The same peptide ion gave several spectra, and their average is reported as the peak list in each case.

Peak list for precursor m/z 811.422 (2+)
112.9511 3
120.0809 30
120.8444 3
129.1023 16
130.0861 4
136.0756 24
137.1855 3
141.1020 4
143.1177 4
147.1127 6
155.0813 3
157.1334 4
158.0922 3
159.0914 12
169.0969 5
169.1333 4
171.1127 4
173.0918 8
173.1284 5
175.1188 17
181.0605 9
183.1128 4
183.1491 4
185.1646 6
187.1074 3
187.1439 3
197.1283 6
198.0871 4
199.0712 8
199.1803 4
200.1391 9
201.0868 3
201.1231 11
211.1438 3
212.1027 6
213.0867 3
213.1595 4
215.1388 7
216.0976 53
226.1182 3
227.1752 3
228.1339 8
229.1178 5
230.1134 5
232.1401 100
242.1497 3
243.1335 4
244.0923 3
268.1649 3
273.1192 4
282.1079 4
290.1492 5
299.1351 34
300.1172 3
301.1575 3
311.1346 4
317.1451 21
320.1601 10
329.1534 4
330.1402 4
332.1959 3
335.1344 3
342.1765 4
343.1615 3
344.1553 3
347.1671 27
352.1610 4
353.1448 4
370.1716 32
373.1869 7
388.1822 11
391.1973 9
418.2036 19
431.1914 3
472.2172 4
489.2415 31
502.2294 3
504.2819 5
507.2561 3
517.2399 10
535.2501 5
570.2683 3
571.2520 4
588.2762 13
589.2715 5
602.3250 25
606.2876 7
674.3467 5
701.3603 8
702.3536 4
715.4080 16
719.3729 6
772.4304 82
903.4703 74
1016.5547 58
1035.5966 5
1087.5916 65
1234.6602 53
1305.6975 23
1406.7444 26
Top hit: SQTAFALMGLLAAN(deam)GR
Assignment confidence: near certain
Theoretical neutral mass: 1620.8294 Da
Taxon: Escherichia coli
Order not fixed by the main ion series: S1-Q2
Fragment ions: y1 175.1188, y2 232.1401, y3 347.1671, y4 418.2036, y5 489.2415, y6 602.3250, y7 715.4080, y8 772.4304, y9 903.4703, y10 1016.5547, y11 1087.5916, y12 1234.6602, y13 1305.6975, y14 1406.7444, b2 216.0976, b3 317.1451, b4 388.1822, b5 535.2501, b6 606.2876, b7 719.3729, y1-NH3 158.0922, y3-H2O 329.1534, y3-NH3 330.1402, y5-NH3 472.2172, b2-H2O 198.0871, b2-NH3 199.0712, b3-H2O 299.1351, b3-NH3 300.1172, b4-H2O 370.1716, b5-H2O 517.2399, b6-H2O 588.2762, b7-H2O 701.3603, a5 507.2561, int. GL-CO 143.1177, int. TA-H2O 155.0813, int. GL 171.1127, int. TA 173.0918, int. LL-CO 199.1803, int. QT-H2O 212.1027, int. LL 227.1752, int. QT 230.1134, int. AN(deam)G 244.0923, int. AFA 290.1492, int. TAF 320.1601, int. FAL 332.1959, int. ALMG 373.1869, int. TAFA 391.1973, immonium F 120.0809, b6-H2O+i 589.2715, b7-H2O+i 702.3536

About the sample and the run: The sample derives from Escherichia coli. The data were collected using HCD fragmentation.